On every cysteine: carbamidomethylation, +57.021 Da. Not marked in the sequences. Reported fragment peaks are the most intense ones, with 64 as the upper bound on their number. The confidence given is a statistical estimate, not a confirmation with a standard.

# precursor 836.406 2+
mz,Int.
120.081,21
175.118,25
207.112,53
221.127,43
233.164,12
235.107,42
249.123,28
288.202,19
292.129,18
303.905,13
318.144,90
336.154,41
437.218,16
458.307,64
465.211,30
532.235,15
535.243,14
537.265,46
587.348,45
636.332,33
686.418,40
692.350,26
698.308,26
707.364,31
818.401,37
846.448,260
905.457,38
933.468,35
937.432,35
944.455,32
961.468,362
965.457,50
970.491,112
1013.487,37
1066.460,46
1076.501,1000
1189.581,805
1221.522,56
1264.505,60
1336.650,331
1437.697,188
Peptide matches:
1. SFTFIDDCVEGILR [0.99]
Modifications: only the fixed ones
Chemical formula: C74H114N18O24S
Calculated mass: 1670.7974 Da
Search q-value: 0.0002
From protein: NAD-dependent epimerase/dehydratase domain-containing protein (PPAR00522_LOCUS17424, A0A7S0VEM3)
Observed mass: 1670.797 Da
Peak assignments:
* 175.118 = y1 +R
* 288.202 = y2 +L
* 458.307 = y4 +GI
* 587.348 = y5 +E
* 686.418 = y6 +V
* 846.448 = y7 +C
* 961.468 = y8 +D
* 1076.501 = y9 +D
* 1189.581 = y10 +I
* 1336.650 = y11 +F
* 1437.697 = y12 +T
* 235.107 = b2 +SF
* 336.154 = b3 +T
* 944.455 = y8-NH3
* 318.144 = b3-H2O
* 465.211 = b4-H2O
* 207.112 = a2
* 221.127 = internal FT-CO
* 249.123 = internal FT
* 120.081 = Imm-F

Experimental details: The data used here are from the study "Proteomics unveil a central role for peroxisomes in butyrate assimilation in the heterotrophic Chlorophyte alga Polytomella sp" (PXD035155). Biological source: Polytomella sp. SAG 198.80. Recorded for this sample: strain: SAG 198.80; material: cells; medium: HBP medium with butyrate (1 gC/L); time: exponential growth phase. The protease used was trypsin. Instrument = Q Exactive HF.